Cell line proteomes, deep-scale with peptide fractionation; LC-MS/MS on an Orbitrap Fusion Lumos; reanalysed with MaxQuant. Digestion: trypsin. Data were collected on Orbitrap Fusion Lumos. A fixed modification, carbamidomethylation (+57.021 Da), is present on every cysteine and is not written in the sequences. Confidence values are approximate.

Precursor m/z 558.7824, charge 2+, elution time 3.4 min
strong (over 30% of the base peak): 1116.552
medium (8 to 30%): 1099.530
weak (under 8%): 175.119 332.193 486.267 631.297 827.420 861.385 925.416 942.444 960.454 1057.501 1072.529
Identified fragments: 175.12 [y1] | 486.27 [y4] | 861.39 [y7] | 960.45 [y8] | 631.30 [b5] | 827.42 [b7] | 942.44 [b8] | 925.42 [b8-17] | 1116.55 [precursor]
Putative peptide: RVCTNPVDR (0.99)
PTMs: only the fixed ones
Chemical formula: C44H77N17O15S
Cleavages seen: 5 of 8
Residues the ladder does not order: C3-N5, P6-V7